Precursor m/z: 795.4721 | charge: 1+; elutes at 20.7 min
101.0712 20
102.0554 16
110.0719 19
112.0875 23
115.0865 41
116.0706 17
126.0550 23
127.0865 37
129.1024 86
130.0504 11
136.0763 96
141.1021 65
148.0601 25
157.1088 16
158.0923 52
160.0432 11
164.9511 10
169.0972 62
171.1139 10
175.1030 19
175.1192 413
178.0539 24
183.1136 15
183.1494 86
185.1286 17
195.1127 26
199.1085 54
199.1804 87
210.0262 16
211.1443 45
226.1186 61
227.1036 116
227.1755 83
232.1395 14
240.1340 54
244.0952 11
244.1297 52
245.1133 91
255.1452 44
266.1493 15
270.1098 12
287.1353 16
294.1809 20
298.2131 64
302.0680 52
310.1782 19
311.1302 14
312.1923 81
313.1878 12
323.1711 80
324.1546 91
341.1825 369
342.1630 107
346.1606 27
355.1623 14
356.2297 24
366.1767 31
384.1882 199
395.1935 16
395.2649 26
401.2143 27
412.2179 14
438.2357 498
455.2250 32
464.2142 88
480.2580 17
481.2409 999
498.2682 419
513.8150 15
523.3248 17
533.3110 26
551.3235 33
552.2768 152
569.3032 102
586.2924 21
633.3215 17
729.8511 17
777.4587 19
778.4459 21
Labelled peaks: 102.0554 (imm(E)), 112.0875 (imm(R-NH3)), 141.1021 (internal-AP-CO), 157.1088 (y1-H2O+), 169.0972 (internal-AP), 175.1192 (y1+), 185.1286 (internal-IA), 195.1127 (internal-PP), 199.1085 (internal-PE-CO), 199.1804 (a2+), 227.1036 (internal-PE), 227.1755 (b2+), 266.1493 (internal-APP), 298.2131 (b3+), 324.1546 (internal-PPE), 395.1935 (internal-APPE), 395.2649 (b4+), 401.2143 (y3+), 480.2580 (y4-H2O+), 481.2409 (y4-NH3+), 498.2682 (y4+), 552.2768 (y5-NH3+), 569.3032 (y5+), 777.4587 (precursor-H2O+), 778.4459 (precursor-NH3+)
Best candidate: IIAPPER - 90%
Mods: none | Monoisotopic mass: 794.4650 Da | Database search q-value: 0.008

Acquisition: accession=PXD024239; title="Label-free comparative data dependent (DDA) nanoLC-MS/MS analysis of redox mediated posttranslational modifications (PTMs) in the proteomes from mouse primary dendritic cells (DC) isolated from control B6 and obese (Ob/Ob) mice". Source organism: Mus musculus. Enzyme: trypsin. For these measurements the instrument was Q Exactive HF.